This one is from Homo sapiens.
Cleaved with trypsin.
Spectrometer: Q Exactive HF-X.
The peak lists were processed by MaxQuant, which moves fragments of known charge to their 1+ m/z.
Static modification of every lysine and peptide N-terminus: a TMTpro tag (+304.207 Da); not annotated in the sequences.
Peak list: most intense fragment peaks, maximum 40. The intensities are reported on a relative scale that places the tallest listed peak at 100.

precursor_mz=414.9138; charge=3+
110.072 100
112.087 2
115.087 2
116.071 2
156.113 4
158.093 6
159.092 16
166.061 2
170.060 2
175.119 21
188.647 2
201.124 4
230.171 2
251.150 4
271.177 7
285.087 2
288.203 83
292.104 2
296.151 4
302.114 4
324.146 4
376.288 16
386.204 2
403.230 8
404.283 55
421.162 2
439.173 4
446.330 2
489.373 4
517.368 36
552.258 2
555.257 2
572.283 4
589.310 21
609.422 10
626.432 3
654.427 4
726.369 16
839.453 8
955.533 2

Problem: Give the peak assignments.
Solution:
  175.119 y(1) +R
  288.203 y(2) +L
  403.230 y(3) +D
  589.310 y(4) +W
  726.369 y(5) +H
  839.453 y(6) +L
  404.283 b(1) +V
  517.368 b(2) +L
  654.427 b(3) +H
  955.533 b(5) +WD
  158.093 y(1)-NH3
  271.177 y(2)-NH3
  386.204 y(3)-NH3
  572.283 y(4)-NH3
  376.288 a(1)
  489.373 a(2)
  626.432 a(3)
  251.150 internal LH
  296.151 internal HW-CO
  302.114 internal WD
  324.146 internal HW
  439.173 internal HWD
  552.258 internal LHWD
  110.072 H immonium
  112.087 R-NH3 immonium
  159.092 W immonium

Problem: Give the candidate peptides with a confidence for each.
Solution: VLHWDLR
Posterior probability: 0.99